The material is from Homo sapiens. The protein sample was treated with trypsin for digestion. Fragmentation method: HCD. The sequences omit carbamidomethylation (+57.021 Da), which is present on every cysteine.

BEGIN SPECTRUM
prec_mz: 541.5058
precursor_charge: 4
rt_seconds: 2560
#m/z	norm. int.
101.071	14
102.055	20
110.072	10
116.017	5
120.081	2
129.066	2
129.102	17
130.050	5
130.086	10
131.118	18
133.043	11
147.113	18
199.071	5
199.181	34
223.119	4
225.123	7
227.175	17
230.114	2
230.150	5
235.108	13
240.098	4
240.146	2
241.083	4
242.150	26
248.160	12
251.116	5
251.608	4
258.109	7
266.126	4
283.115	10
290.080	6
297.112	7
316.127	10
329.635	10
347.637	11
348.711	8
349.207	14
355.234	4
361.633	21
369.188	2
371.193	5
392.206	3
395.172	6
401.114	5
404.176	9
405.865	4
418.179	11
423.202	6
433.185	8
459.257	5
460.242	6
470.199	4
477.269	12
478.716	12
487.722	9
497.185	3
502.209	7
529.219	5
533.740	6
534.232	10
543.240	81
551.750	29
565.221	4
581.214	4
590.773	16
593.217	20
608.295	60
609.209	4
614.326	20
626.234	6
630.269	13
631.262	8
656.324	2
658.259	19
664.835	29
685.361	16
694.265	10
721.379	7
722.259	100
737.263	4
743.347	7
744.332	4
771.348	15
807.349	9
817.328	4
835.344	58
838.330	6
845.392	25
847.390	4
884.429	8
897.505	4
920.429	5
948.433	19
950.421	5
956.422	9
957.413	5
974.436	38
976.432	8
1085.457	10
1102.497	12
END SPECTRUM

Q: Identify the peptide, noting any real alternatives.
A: M(ox)RECELLLQECAHQTTK
Probability: 99%

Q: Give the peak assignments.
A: y1 = 147.113, y2 = 248.160, y3 = 349.207, y4 = 477.269, y5 = 614.326, y6 = 685.361, y7 = 845.392, y7(2+) = 423.202, y8 = 974.436, y8(2+) = 487.722, y9 = 1102.497, y9(2+) = 551.750, y10(2+) = 608.295, y10(3+) = 405.865, y11(2+) = 664.835, y12(2+) = 721.379, b3 = 433.185, b4 = 593.217, b4(2+) = 297.112, b5 = 722.259, b5(2+) = 361.633, b6 = 835.344, b6(2+) = 418.179, b7 = 948.433, y1-H2O = 129.102, y1-NH3 = 130.086, y2-H2O = 230.150, y4-H2O = 459.257, y4-NH3 = 460.242, y8-H2O = 956.422, y8-NH3 = 957.413, y8-H2O(2+) = 478.716, y9-NH3 = 1085.457, y9-NH3(2+) = 543.240, y11-NH3(2+) = 656.324, b2-CH4SO = 240.146, b3-CH4SO = 369.188, b4-CH4SO = 529.219, b5-CH4SO = 658.259, b6-CH4SO = 771.348, b6-H2O = 817.328, b7-CH4SO = 884.429, a4 = 565.221, a5 = 694.265, a6 = 807.349, a7 = 920.429, internal-LL-CO = 199.181, internal-LL = 227.175, internal-QT = 230.114, internal-QE-H2O = 240.098, internal-LQ = 242.150, internal-QE = 258.109, internal-HQ = 266.126, internal-EC = 290.080, internal-LLQ = 355.234, internal-LQE = 371.193, immonium Q = 101.071, immonium E = 102.055, immonium H = 110.072, immonium C(cam) = 133.043

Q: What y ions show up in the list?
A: y1, y2, y3, y4, y5, y6, y7, y8, y9, y10, y11 and y12.

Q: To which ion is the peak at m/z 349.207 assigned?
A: Identity of m/z 349.207: y3 - the last 3 residues (TTK), charge 1+.